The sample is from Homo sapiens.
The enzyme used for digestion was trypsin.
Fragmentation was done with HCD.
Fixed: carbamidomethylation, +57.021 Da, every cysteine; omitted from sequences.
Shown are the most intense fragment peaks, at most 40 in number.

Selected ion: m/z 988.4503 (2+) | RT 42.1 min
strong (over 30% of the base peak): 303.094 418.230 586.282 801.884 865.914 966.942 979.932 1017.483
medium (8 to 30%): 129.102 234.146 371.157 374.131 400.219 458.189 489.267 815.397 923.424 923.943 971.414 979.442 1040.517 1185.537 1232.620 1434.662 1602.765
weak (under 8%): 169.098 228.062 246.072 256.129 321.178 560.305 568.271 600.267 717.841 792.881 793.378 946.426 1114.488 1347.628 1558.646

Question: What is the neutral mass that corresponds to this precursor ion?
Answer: M = (m/z − 1.00728) × 2 = 1974.886 Da.

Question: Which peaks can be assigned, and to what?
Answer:
234.146,y2
321.178,y3
418.230,y4
489.267,y5
560.305,y6
1017.483,y11
1232.620,y13
1347.628,y14
1434.662,y15
717.841,y15++
1602.765,y17
801.884,y17++
865.914,y19++
923.424,y20++
246.072,b2
303.094,b3
374.131,b4
1558.646,b17
129.102,y1-H2O
400.219,y4-H2O
792.881,y17-H2O++
793.378,y17-NH3++
228.062,b2-H2O
979.442,parent-H2O++
979.932,parent-NH3++
169.098,internal AP
256.129,internal PAS
371.157,internal PASD
458.189,internal PASDS
586.282,internal PASDSK

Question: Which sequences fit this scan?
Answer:
  (carb)-SDGAPASDSKPGSSEAAPSSK | firm

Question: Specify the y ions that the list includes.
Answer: y2, y3, y4, y5, y6, y11, y13, y14, y15, y17, y19 and y20.